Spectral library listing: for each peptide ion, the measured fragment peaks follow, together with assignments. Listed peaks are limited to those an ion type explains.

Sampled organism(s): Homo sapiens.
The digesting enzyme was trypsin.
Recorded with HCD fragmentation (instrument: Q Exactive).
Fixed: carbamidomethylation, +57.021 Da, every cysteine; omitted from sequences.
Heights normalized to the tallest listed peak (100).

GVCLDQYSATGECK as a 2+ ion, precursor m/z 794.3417
[
- 101.107; 6 "imm K"
- 129.102; 91 "a2"
- 130.086; 9 "y1-17"
- 133.042; 100 "imm C(cam)"
- 147.112; 20 "y1"
- 157.097; 11 "b2"
- 244.092; 5 "int(DQ)"
- 246.126; 46 "int(CL-28)"
- 274.121; 20 "int(CL)"
- 289.131; 10 "a3"
- 307.141; 31 "y2"
- 317.127; 61 "b3"
- 389.148; 25 "int(CLD)"
- 418.172; 5 "y3-18"
- 436.183; 5 "y3"
- 493.207; 27 "y4"
- 517.205; 6 "int(CLDQ)"
- 594.253; 27 "y5"
- 665.288; 21 "y6"
- 752.321; 50 "y7"
- 897.362; 5 "y8-18"
- 915.385; 35 "y8"
- 1026.410; 19 "y9-17"
- 1043.438; 16 "y9"
- 1140.460; 4 "y10-18"
- 1158.468; 47 "y10"
- 1271.546; 18 "y11"
]
Posterior probability: 0.99

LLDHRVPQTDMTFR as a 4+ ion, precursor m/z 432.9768
[
- 104.053; 29 "imm M"
- 110.072; 25 "imm H"
- 120.081; 48 "imm F"
- 158.093; 11 "y1-17"
- 175.119; 48 "y1"
- 199.181; 42 "a2"
- 221.129; 21 "int(TF-28)"
- 225.098; 6 "int(DH-28)"
- 226.119; 11 "int(PQ)"
- 227.175; 11 "b2"
- 249.122; 5 "int(TF)"
- 253.094; 7 "int(DH)"
- 305.160; 13 "y2-17"
- 322.187; 66 "y2"
- 342.202; 5 "b3"
- 367.719; 8 "b6^2"
- 393.234; 6 "int(HRV)"
- 405.225; 5 "y3-18"
- 406.208; 5 "y3-17"
- 409.195; 8 "int(DHR)"
- 423.235; 100 "y3"
- 442.193; 16 "int(PQTD)"
- 480.275; 20 "b8^2"
- 508.261; 7 "int(DHRV)"
- 522.286; 7 "b9-17^2"
- 536.266; 12 "y4-18"
- 537.253; 5 "y4-17"
- 554.275; 42 "y4"
- 579.310; 8 "b10-18^2"
- 579.802; 8 "b10-17^2"
- 588.312; 42 "b10^2"
- 635.362; 13 "b5"
- 651.292; 7 "y5-18"
- 669.302; 12 "y5"
- 706.439; 7 "a6"
- 734.436; 19 "b6"
]
Posterior probability: 0.99

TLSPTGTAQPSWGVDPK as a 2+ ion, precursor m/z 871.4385
[
- 101.071; 12 "imm Q"
- 129.102; 100 "y1-18"
- 147.111; 13 "y1"
- 159.092; 9 "imm W"
- 187.144; 30 "a2"
- 215.139; 28 "b2"
- 226.155; 26 "y2-18"
- 244.166; 84 "y2"
- 297.154; 21 "int(AQP)"
- 359.192; 8 "y3"
- 515.281; 11 "y5"
- 556.273; 16 "int(PTGTAQ)"
- 642.286; 58 "int(PSWGVD)"
- 701.362; 9 "y6"
- 720.860; 10 "y14^2"
- 885.447; 69 "y8"
- 996.478; 9 "y9-17"
- 1013.492; 9 "y9"
- 1084.542; 14 "y10"
- 1242.617; 12 "y12"
- 1440.698; 9 "y14"
]
Posterior probability: 0.99

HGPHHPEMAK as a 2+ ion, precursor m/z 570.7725
[
- 101.107; 6 "imm K"
- 102.055; 7 "imm E"
- 110.071; 59 "imm H"
- 129.102; 100 "y1-18"
- 130.086; 14 "y1-17"
- 147.112; 18 "y1"
- 195.087; 24 "b2"
- 200.138; 6 "y2-18"
- 218.150; 9 "y2"
- 227.101; 5 "int(PE)"
- 349.189; 7 "y3"
- 396.683; 4 "b7^2"
- 429.196; 7 "b4"
- 566.250; 15 "b5"
- 575.282; 21 "y5"
- 712.339; 8 "y6"
- 792.343; 5 "b7"
- 946.435; 8 "y8"
- 1003.468; 5 "y9"
]
Posterior probability: 0.99

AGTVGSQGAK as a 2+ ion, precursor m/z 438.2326
[
- 101.071; 6 "a2"
- 129.066; 6 "b2"
- 129.102; 31 "y1-18"
- 130.087; 6 "y1-17"
- 141.066; 3 "int(GT-18)"
- 145.062; 3 "int(GS)"
- 147.113; 7 "y1"
- 157.097; 6 "int(VG)"
- 159.077; 5 "int(GT)"
- 201.124; 4 "y2-17"
- 212.102; 14 "b3-18"
- 216.100; 4 "int(SQ)"
- 218.149; 3 "y2"
- 230.114; 11 "b3"
- 275.171; 10 "y3"
- 311.171; 7 "b4-18"
- 323.682; 3 "y7^2"
- 386.206; 3 "b5"
- 393.712; 14 "y9-18^2"
- 403.226; 4 "y4"
- 490.263; 10 "y5"
- 529.271; 5 "y6-18"
- 547.283; 100 "y6"
- 646.352; 34 "y7"
- 747.401; 6 "y8"
- 786.412; 3 "y9-18"
- 804.419; 7 "y9"
]
Posterior probability: 0.99